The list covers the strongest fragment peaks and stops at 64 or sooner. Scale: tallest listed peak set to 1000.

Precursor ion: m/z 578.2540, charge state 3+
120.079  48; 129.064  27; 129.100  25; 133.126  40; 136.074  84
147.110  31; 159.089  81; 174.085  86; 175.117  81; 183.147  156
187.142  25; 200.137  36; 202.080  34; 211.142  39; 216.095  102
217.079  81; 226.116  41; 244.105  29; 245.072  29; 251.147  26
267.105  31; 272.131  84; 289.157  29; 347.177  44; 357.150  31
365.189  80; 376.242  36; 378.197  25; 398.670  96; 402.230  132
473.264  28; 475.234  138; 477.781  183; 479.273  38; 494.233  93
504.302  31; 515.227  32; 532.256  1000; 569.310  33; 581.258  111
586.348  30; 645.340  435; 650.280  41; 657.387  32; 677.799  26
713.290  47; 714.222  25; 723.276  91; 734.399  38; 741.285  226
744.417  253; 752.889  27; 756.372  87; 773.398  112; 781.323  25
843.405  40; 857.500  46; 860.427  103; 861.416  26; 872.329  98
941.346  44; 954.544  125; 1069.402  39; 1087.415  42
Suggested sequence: NIHESC(cam)MSQIGWNR with an M+1 precursor - probable, 90%
Molecular formula: C71H110N24O23S2
Calculated monoisotopic mass: 1730.7617 Da
Share of listed intensity explained: 63%
Cleavages seen: 11 of 13
Protein: Glucose-6-phosphate 1-dehydrogenase (G6PD, P11413)
Taxon: Homo sapiens
Annotation:
120.079  48 = ?; 129.064  27 = ?; 129.100  25 = ?; 133.126  40 = ?; 136.074  84 = ?
147.110  31 = ?; 159.089  81 = immonium W; 174.085  86 = ?; 175.117  81 = y1; 183.147  156 = ?
187.142  25 = ?; 200.137  36 = a2; 202.080  34 = ?; 211.142  39 = ?; 216.095  102 = internal-SQ
217.079  81 = internal-ES; 226.116  41 = ?; 244.105  29 = internal-GW; 245.072  29 = ?; 251.147  26 = internal-IH
267.105  31 = internal-HE; 272.131  84 = y2-NH3; 289.157  29 = y2; 347.177  44 = b3-H2O; 357.150  31 = ?
365.189  80 = b3; 376.242  36 = ?; 378.197  25 = ?; 398.670  96 = ?; 402.230  132 = ?
473.264  28 = ?; 475.234  138 = y3; 477.781  183 = ?; 479.273  38 = ?; 494.233  93 = b4
504.302  31 = ?; 515.227  32 = y4-NH3; 532.256  1000 = y4; 569.310  33 = ?; 581.258  111 = b5
586.348  30 = ?; 645.340  435 = y5; 650.280  41 = ?; 657.387  32 = ?; 677.799  26 = ?
713.290  47 = b12-H2O^2; 714.222  25 = ?; 723.276  91 = b6-H2O; 734.399  38 = ?; 741.285  226 = b6
744.417  253 = ?; 752.889  27 = ?; 756.372  87 = y6-NH3; 773.398  112 = y6; 781.323  25 = ?
843.405  40 = y7-NH3; 857.500  46 = ?; 860.427  103 = y7; 861.416  26 = ?; 872.329  98 = b7
941.346  44 = b8-H2O; 954.544  125 = ?; 1069.402  39 = b9-H2O; 1087.415  42 = b9

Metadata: The sample was taken from Homo sapiens. Dynamic SILAC proteomics measured protein degradation rates in quiescent human primary fibroblasts that were wild type, ATG5 knockout or ATG7 knockout. Cells were labeled with heavy arginine and lysine for 0 to 6 days to compare basal autophagic flux between genotypes. Recorded for this sample: strain: HCA2-hTert; material: primary fibroblasts; genotype: wild type; treatment: heavy SILAC labeling (13C6 Arg, 13C6 Lys); time: 4 days of labeling; medium: SILAC MEM with 15% dialyzed FBS; setting: confluent quiescent culture; fraction: 5. Enzymatic digestion was performed using trypsin. MS2 fragmentation method: HCD.